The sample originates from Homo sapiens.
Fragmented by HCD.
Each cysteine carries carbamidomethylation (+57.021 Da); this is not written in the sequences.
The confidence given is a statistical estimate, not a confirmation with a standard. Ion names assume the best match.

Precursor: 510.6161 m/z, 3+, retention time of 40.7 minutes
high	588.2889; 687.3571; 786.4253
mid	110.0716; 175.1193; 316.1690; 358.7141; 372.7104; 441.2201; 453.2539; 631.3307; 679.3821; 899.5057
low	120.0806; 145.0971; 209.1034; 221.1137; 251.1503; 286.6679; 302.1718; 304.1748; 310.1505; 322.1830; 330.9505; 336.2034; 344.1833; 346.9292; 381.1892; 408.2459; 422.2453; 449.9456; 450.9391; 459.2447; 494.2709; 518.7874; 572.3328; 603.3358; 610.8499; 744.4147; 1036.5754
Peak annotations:
175.1193  y_1
441.2201  y_3
221.1137  y_3++
588.2889  y_4
687.3571  y_5
344.1833  y_5++
786.4253  y_6
899.5057  y_7
1036.5754  y_8
518.7874  y_8++
610.8499  y_10++
679.3821  y_11++
453.2539  y_11+++
310.1505  b_3
381.1892  b_4
494.2709  b_5
631.3307  b_6
316.1690  b_6++
744.4147  b_7
372.7104  b_7++
422.2453  b_8++
145.0971  a_2
603.3358  a_6
209.1034  internal-HA
251.1503  internal-IH
459.2447  internal-HAIH
110.0716  immonium H
120.0806  immonium F
Peptide candidates:
1) ATHAIHLVVFHER (99%)
Mods: none; Chemical formula: C70H108N22O17; Calculated mass: 1528.8263 Da; Mass error: +0.1 ppm; Intensity explained: 83%; Bond coverage: 10 of 12; Taxon: Homo sapiens; Neutral mass: 1528.826 Da; Residues the ladder does not order: A1-T2, H11-E12